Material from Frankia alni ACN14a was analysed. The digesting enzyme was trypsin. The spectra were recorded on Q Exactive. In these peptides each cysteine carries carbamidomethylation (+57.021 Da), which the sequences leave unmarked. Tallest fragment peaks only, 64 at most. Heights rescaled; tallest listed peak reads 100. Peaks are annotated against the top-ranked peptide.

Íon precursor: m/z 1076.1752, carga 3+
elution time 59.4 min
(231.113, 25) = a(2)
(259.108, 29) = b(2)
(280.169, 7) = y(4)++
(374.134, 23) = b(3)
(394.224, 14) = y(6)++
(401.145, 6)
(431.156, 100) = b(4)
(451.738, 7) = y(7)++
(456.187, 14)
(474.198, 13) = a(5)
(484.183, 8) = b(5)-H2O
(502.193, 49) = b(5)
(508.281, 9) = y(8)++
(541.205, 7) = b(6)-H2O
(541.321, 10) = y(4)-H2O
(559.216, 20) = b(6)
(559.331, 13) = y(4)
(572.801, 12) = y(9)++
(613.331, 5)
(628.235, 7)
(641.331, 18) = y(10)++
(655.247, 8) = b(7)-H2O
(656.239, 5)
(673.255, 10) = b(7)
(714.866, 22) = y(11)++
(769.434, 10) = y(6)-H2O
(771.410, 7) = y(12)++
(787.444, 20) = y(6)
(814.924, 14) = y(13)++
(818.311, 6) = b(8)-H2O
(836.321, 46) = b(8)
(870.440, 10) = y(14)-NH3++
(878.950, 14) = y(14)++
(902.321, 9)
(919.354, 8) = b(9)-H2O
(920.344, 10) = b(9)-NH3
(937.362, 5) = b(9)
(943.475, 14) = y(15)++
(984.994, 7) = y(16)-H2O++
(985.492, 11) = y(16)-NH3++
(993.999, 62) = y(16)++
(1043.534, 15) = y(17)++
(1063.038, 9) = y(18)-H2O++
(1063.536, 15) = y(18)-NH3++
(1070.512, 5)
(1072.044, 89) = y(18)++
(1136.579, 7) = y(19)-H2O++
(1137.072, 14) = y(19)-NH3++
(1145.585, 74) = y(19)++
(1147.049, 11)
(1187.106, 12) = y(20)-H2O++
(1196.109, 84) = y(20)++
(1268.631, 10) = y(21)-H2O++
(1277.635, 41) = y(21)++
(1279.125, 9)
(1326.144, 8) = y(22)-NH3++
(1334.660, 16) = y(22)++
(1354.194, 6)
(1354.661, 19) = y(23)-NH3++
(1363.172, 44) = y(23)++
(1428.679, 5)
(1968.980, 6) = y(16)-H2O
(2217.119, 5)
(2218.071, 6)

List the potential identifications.
(pyro)-QFDGAGNYTFGVTEQSIFHEIDIDRIDR 0.99

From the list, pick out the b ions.
b2, b3, b4, b5, b6, b7, b8 and b9.